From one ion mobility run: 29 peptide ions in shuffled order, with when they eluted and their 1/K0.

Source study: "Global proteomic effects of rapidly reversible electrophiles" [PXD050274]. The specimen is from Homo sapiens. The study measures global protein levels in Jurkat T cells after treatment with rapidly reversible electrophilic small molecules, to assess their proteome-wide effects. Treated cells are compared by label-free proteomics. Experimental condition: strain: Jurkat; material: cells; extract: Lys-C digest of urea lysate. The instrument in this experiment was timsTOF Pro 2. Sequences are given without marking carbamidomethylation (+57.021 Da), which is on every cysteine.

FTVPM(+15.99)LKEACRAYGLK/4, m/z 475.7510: 31.1 min, 1/K0 0.808
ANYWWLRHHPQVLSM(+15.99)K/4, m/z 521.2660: 28.4 min, 1/K0 0.805
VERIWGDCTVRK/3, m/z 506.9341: 22.1 min, 1/K0 0.772
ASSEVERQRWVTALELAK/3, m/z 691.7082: 32.5 min, 1/K0 0.916
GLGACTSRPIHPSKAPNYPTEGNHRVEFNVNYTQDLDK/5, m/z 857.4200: 27.6 min, 1/K0 1.011
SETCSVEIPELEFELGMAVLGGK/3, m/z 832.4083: 54.8 min, 1/K0 1.031
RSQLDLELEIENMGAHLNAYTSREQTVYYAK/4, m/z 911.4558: 41.8 min, 1/K0 1.096
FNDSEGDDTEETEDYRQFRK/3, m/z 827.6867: 23.2 min, 1/K0 0.905
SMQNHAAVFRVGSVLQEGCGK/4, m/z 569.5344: 29.4 min, 1/K0 0.861
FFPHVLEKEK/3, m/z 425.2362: 25.5 min, 1/K0 0.718
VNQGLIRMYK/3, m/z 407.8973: 25.9 min, 1/K0 0.718
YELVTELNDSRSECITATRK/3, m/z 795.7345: 29.0 min, 1/K0 1.003
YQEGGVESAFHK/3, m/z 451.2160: 22.3 min, 1/K0 0.780
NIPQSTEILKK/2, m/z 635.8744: 23.7 min, 1/K0 0.930
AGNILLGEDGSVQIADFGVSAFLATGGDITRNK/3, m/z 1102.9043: 51.3 min, 1/K0 1.243
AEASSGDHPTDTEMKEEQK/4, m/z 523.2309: 14.5 min, 1/K0 0.783
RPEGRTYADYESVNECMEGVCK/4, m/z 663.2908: 26.3 min, 1/K0 0.908
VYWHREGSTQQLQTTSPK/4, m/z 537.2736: 21.3 min, 1/K0 0.817
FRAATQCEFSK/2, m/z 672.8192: 20.1 min, 1/K0 0.924
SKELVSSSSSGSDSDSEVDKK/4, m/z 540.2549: 15.5 min, 1/K0 0.790
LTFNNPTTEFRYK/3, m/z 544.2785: 31.5 min, 1/K0 0.802
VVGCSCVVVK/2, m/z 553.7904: 22.4 min, 1/K0 0.837
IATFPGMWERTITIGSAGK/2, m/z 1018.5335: 39.9 min, 1/K0 1.218
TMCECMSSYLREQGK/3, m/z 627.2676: 28.7 min, 1/K0 0.871
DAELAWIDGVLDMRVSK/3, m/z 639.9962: 47.8 min, 1/K0 0.873
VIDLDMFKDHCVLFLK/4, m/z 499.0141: 42.8 min, 1/K0 0.817
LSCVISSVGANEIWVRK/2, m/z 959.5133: 34.9 min, 1/K0 1.188
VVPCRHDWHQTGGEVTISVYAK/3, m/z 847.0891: 26.4 min, 1/K0 0.956
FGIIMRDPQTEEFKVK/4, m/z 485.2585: 32.0 min, 1/K0 0.795